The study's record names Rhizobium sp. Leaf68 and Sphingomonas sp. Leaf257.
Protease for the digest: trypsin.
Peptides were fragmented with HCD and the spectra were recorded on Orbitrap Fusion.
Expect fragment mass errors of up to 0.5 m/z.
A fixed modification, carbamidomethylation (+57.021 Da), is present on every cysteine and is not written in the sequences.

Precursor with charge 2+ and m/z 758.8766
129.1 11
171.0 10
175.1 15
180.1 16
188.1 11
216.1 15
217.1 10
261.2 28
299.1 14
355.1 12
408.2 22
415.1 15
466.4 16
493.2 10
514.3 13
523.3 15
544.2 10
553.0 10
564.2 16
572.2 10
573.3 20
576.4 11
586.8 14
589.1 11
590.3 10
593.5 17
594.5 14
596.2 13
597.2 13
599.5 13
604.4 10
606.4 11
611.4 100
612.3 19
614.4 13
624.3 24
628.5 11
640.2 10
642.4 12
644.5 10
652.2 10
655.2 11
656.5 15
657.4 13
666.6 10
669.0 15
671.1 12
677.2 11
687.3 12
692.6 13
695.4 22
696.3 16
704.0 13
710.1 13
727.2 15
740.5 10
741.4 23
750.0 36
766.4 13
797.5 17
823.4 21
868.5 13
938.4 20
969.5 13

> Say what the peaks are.
y1 at 175.1; y5 at 514.3; y6 at 611.4; y8 at 797.5; y9 at 868.5; y10 at 969.5; b2 at 261.2; precursor-H2O++ at 750.0; y6 isotope at 612.3

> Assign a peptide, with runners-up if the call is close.
LM[Oxidation]EGTTASVPPQGGR
Assignment confidence: 99%
Alternative assignments: none found

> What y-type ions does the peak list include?
y1, y5, y6, y8, y9 and y10.